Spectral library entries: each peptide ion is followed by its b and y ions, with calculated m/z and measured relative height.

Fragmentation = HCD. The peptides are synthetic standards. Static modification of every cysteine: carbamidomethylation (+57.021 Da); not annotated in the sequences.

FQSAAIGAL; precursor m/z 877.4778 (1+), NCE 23
260.160	3	y3
276.134	16	b2
363.166	4	b3
373.245	9	y4
434.203	9	b4
444.282	16	y5
505.241	63	b5
515.319	7	y6
602.351	16	y7
618.325	100	b6
675.346	28	b7
746.383	70	b8

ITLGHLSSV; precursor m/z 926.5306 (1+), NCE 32
205.118	3	y2
215.139	4	b2
385.245	3	b4
522.303	100	b5
542.293	23	y5
599.315	20	y6
635.388	60	b6
712.399	13	y7
722.420	21	b7
809.452	9	b8
813.446	7	y8

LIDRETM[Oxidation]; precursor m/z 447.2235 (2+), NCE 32
166.053	13	y1
227.175	6	b2
267.101	4	y2
498.303	3	b4
552.245	10	y4
627.346	4	b5
667.272	100	y5
728.394	6	b6
780.356	41	y6

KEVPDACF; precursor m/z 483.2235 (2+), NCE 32
166.086	100	y1
258.145	10	b2
320.669	5	b6(2+)
326.117	35	y2
357.213	63	b3
397.154	3	y3
454.266	2	b4
569.293	57	b5
609.234	24	y5
640.330	59	b6
800.361	32	b7

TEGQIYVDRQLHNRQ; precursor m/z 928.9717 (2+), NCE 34
147.076	2	y1
231.098	25	b2
288.119	9	b3
303.178	7	y2
416.178	27	b4
417.220	12	y3
476.265	100	y7(2+)
529.262	12	b5
554.279	15	y4
583.313	3	y9(2+)
664.845	8	y10(2+)
667.363	11	y5
692.325	3	b6
720.865	3	b12(2+)
721.387	8	y11(2+)
777.887	4	b13(2+)
791.393	4	b7
795.422	13	y6
813.927	66	y13(2+)
855.937	27	b14(2+)
878.448	5	y14(2+)
951.523	14	y7
1062.521	8	b9
1066.550	2	y8
1165.619	2	y9
1190.580	5	b10
1303.664	12	b11
1440.723	10	b12
1554.766	5	b13

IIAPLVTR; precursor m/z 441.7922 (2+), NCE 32
175.119	13	y1
227.175	32	b2
276.167	3	y2
293.190	25	y5(2+)
298.213	3	b3
328.708	1	y6(2+)
375.235	11	y3
488.319	13	y4
585.372	60	y5
656.409	100	y6
769.493	17	y7

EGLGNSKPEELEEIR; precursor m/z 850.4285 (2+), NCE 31
175.119	7	y1
187.071	3	b2
288.203	9	y2
300.155	2	b3
417.246	4	y3
471.220	3	b5
507.759	2	y8(2+)
546.288	3	y4
558.252	2	b6
571.806	3	y9(2+)
615.322	2	y10(2+)
659.372	4	y5
672.344	5	y11(2+)
686.347	6	b7
700.854	11	y12(2+)
757.396	6	y13(2+)
785.907	9	y14(2+)
788.415	5	y6
917.457	2	y7
1014.510	100	y8
1142.605	10	y9
1229.637	9	y10
1343.680	2	y11
1400.702	3	y12
1412.654	2	b13

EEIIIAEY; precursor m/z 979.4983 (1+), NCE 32
182.081	3	y1
259.092	65	b2
311.124	3	y2
372.177	100	b3
382.161	3	y3
485.261	34	b4
495.245	1	y4
598.345	4	b5
669.382	1	b6